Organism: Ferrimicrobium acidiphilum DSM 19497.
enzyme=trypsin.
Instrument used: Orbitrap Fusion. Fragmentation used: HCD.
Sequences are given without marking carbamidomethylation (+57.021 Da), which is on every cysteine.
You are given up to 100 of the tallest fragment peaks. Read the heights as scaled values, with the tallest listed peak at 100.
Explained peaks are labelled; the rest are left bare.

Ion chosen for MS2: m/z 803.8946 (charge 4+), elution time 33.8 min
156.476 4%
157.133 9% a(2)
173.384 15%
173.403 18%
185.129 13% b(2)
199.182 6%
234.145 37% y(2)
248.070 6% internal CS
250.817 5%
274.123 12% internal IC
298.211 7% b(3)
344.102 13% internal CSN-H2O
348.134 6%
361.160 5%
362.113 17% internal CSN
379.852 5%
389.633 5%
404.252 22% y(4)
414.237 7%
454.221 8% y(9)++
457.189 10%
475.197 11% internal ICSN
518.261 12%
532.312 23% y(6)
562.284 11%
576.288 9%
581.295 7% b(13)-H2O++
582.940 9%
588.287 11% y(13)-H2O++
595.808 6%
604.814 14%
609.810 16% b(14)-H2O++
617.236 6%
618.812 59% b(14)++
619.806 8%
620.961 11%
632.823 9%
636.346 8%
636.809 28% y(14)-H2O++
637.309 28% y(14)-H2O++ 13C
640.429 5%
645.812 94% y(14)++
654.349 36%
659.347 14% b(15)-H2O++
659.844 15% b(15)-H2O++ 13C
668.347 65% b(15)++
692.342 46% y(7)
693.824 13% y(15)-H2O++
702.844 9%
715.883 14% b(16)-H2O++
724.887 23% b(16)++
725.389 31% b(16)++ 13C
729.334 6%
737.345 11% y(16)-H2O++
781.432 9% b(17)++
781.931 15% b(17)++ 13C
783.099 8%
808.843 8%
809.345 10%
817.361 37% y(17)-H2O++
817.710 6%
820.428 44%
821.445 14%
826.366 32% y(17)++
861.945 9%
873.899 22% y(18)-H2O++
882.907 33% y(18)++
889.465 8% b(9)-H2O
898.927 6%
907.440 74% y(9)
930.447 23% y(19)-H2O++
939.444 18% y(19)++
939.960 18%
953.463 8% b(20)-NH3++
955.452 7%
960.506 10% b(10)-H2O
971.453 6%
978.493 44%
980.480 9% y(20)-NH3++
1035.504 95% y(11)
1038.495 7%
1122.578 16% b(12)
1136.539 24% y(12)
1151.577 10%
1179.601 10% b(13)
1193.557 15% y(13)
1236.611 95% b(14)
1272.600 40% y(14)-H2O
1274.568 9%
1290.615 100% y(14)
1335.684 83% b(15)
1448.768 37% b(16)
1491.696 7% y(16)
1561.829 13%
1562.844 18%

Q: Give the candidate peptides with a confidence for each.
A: ALLAAHGWSAGSGGVLICSNPGTGASQCGAGISK - 99%

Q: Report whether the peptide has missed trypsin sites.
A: Zero missed sites.

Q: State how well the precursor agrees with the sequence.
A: The calculated value is m/z 803.8948, and the resulting error is -0.3 ppm.